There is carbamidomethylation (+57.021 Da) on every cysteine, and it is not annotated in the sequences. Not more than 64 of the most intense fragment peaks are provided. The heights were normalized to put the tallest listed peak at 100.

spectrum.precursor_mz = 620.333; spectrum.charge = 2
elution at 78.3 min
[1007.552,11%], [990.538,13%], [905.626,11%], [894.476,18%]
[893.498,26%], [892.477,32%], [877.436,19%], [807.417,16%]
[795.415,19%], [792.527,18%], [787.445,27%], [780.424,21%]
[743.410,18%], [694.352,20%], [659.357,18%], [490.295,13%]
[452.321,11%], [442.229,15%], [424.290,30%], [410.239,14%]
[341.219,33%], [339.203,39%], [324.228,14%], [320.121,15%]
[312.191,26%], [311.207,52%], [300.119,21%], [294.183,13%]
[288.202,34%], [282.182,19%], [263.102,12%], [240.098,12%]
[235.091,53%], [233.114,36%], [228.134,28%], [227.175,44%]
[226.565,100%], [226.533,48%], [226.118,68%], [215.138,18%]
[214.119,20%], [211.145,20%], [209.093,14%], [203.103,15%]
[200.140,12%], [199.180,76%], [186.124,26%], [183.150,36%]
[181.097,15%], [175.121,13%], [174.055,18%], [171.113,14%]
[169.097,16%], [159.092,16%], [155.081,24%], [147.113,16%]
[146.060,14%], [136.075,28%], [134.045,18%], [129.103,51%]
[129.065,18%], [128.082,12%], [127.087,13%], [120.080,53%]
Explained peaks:
134.045: y1 +D
233.114: y2 +V
155.081: b2 +GP
226.118: b3 +A
339.203: b4 +I
780.424: b8
1007.552: b10 +LN
442.229: y4-H2O
127.087: a2
311.207: a4
Candidate: GPAIIAEQLNVD
P(correct): 98%
Alternative assignments: none close
Intensity explained: 18%
Bond coverage: 6 of 11
Species: Fervidobacterium changbaicum
Measured neutral mass: 1238.651 Da

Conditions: This one is from Fervidobacterium changbaicum. Bead-beating protein extraction, short SDS-PAGE migration, single band excision, cysteine alkylation, trypsin digestion; Exploris 480 data-dependent acquisition, label-free spectral counting. The sample: strain: CBS-1; genome: CP026721. Digestion was done with trypsin. Analysis was carried out on Orbitrap Exploris 480.